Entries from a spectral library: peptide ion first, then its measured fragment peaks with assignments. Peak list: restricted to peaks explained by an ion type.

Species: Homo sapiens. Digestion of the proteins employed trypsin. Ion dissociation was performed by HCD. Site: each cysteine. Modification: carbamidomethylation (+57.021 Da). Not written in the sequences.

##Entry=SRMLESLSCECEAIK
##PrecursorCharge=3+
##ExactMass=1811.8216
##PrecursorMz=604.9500
102.055:200 E immonium
129.102:569 y1-H2O
130.086:238 y1-NH3
133.043:199 C(cam) immonium
147.113:400 y1
157.133:122 int. AI-CO
173.128:193 int. SL-CO
183.113:92 int. SL-H2O
185.128:139 int. AI
201.123:271 int. SL
215.139:94 int. LE-CO
243.133:93 int. LE
248.069:118 int. SC
260.197:125 y2
272.070:112 int. CE-H2O
290.080:189 int. CE
331.234:140 y3
361.117:246 int. CEA
455.194:85 y7(2+)
460.273:158 y4
488.264:184 b4
589.311:124 a5
617.307:511 b5
620.307:350 y5
676.344:225 a6
686.328:481 b6-H2O
704.339:999 b6
731.342:128 y6-H2O
749.349:466 y6
789.428:362 a7
817.423:410 b7
876.459:83 a8
886.445:155 b8-H2O
904.454:153 b8
909.380:361 y7
996.411:561 y8
Confidence: 0.99

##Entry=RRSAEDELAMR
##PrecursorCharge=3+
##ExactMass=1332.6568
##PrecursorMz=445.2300
102.055:308 E immonium
104.053:154 M immonium
112.087:123 R-NH3 immonium
157.108:90 b2(2+)
158.093:155 y1-NH3
175.119:557 y1
185.127:85 int. LA
289.133:115 y2-NH3
300.663:131 b5(2+)
306.159:145 y2
349.664:99 b6-NH3(2+)
358.178:999 b6(2+)
377.196:571 y3
422.699:535 b7(2+)
439.224:83 parent-H2O(3+)
439.553:96 parent-NH3(3+)
454.252:224 b4-NH3
479.241:373 b8(2+)
490.281:445 y4
514.759:394 b9(2+)
580.279:87 b10(2+)
583.294:161 b5-NH3
589.284:105 y10(2+)
601.313:122 y5-H2O
619.323:466 y5
698.321:268 b6-NH3
734.350:197 y6
827.364:211 b7-NH3
Confidence: 0.90